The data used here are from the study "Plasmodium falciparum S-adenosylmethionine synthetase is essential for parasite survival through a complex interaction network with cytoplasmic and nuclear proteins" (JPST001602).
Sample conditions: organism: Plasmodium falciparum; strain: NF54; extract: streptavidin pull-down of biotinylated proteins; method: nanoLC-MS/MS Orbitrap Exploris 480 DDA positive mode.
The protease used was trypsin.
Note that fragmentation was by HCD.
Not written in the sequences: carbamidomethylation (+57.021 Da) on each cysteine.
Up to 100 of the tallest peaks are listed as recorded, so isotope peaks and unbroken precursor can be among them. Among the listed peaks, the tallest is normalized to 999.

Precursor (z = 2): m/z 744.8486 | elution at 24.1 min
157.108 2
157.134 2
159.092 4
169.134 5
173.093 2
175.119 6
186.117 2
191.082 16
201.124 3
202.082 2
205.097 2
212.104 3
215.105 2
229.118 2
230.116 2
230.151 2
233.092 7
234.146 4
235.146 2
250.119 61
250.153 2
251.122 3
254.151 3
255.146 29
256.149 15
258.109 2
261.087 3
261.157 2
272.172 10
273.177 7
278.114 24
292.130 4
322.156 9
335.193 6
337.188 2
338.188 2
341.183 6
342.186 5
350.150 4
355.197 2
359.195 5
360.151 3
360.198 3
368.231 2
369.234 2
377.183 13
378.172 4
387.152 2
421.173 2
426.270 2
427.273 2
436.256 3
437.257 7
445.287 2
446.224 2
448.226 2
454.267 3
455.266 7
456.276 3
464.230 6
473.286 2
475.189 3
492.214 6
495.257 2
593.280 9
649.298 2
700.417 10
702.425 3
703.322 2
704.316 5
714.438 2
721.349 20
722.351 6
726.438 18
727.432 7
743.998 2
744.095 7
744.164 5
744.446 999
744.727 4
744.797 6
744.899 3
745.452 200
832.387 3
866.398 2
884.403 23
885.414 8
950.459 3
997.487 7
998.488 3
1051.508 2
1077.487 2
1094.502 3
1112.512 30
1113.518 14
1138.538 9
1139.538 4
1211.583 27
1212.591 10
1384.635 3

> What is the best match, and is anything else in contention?
NYVDIYQEETSK
How sure: 99%

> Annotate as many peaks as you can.
201.124	int. DI-CO
215.105	int. VD
229.118	int. DI
230.116	int. QE-CO
234.146	y2
250.119	a2
251.122	a2 isotope
258.109	int. QE
261.087	b2-NH3
278.114	b2
292.130	int. YQ
335.193	y3
377.183	b3
387.152	int. QEE
421.173	int. YQE
446.224	y4-H2O
475.189	b4-NH3
492.214	b4
593.280	y5
703.322	y6-H2O
704.316	y6-NH3
866.398	y7-H2O
884.403	y7
997.487	y8
998.488	y8 isotope
1094.502	y9-H2O
1112.512	y9
1113.518	y9 isotope
1211.583	y10
1212.591	y10 isotope

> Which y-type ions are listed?
y2, y3, y5, y7, y8, y9 and y10.

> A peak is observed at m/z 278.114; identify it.
What appears at m/z 278.114 is b2, namely the first 2 residues (NY), charge 1+.

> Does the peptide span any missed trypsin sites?
No missed cleavages.